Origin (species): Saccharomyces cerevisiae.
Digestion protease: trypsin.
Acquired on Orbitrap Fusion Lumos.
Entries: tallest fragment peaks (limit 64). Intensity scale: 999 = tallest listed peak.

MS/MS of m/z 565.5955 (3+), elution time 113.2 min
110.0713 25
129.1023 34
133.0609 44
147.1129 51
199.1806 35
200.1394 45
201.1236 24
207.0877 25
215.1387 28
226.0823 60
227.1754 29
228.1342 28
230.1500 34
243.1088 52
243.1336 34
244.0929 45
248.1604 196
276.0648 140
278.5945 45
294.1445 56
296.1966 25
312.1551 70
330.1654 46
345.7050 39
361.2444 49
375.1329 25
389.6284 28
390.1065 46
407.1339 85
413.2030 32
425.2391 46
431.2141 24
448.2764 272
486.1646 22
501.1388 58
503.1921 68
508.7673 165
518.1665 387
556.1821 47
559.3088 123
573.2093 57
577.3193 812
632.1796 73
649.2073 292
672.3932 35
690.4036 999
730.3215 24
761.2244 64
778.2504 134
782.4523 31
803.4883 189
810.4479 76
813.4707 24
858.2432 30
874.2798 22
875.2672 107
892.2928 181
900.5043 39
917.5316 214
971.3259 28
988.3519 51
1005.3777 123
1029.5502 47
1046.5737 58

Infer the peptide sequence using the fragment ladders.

The precursor at m/z 565.5955, charge 3+, has a neutral mass of 1693.765 Da.

We read the y series from the C-terminus, starting from water plus a proton (19.018):
y1 147.1129: +128.0951 = K
y2 248.1604: +101.0475 = T
y3 361.2444: +113.0840 = L/I
y4 448.2764: +87.0320 = S
y5 577.3193: +129.0429 = E
y6 690.4036: +113.0843 = L/I
y7 803.4883: +113.0847 = L/I
y8 917.5316: +114.0433 = N
y9 1046.5737: +129.0421 = E
From the last y ion to the intact peptide (MH+): 648.20 = an open gap

b series, reading in from the N-terminus, initial value a proton (1.007):
b2 276.0648: +275.0575 = maybe C(+57.02) + D; order not shown
b3 390.1065: +114.0417 = N
b4 518.1665: +128.0600 = Q
b5 649.2073: +131.0408 = M
b6 778.2504: +129.0431 = E
b7 892.2928: +114.0424 = N
b8 1005.3777: +113.0849 = L/I

From these steps alone: <gap 275.0575>NQMENLLESLTK. I and L are not distinguished.

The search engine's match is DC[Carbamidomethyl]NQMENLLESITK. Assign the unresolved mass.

Gap 275.0575 -> DC[Carbamidomethyl] (275.058)
Calculated mass 1693.765 Da; observed 1693.765 Da.

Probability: 0.99
Peak annotations:
y1-H2O	129.1023
y1	147.1129
internal LL-CO	199.1806
internal NL-CO	200.1394
internal SI	201.1236
internal IT	215.1387
internal EN-H2O	226.0823
internal LL	227.1754
internal NL	228.1342
y2-H2O	230.1500
internal NQ	243.1088
internal LE	243.1336
internal EN	244.0929
y2	248.1604
b2	276.0648
internal LES-H2O	312.1551
internal LES	330.1654
y6²⁺	345.7050
y3	361.2444
internal MEN	375.1329
b3	390.1065
internal ESIT	431.2141
y4	448.2764
b4-NH3	501.1388
internal NQME	503.1921
b4	518.1665
y5-H2O	559.3088
y5	577.3193
b5-NH3	632.1796
b5	649.2073
y6-H2O	672.3932
y6	690.4036
b6-NH3	761.2244
b6	778.2504
y7	803.4883
b7-H2O	874.2798
b7-NH3	875.2672
b7	892.2928
y8-NH3	900.5043
y8	917.5316
b8-NH3	988.3519
b8	1005.3777
y9-NH3	1029.5502
y9	1046.5737